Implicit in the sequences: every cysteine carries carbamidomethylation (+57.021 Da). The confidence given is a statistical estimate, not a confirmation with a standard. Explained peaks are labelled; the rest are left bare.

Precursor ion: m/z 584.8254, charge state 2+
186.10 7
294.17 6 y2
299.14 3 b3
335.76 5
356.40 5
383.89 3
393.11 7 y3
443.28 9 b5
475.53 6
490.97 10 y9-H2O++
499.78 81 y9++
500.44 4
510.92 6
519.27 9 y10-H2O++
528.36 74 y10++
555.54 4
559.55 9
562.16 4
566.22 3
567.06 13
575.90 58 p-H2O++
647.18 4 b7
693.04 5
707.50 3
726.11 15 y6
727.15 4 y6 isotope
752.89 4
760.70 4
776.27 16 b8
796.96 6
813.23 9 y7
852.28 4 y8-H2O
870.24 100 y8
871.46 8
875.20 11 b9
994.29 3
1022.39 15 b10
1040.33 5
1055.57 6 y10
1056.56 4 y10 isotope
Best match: IGKGSFGEVFK, confident
Formula: C55H85N13O15 | Monoisotopic mass: 1167.6288 Da | Error: +6.4 ppm | Intensity explained: 81% | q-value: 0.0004 | Order not fixed by the main ion series: F6-G7

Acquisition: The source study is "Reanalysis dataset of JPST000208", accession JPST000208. Source organism: Homo sapiens. Recorded for this sample: material: cultured cells; health: colorectal cancer; mixed cell lines: SW480 (non-metastatic) and SW620 (metastatic). The peptides result from digestion with trypsin. Acquisition was done on LTQ Orbitrap Velos. Fragment masses are of low resolution, good to about 0.5 m/z.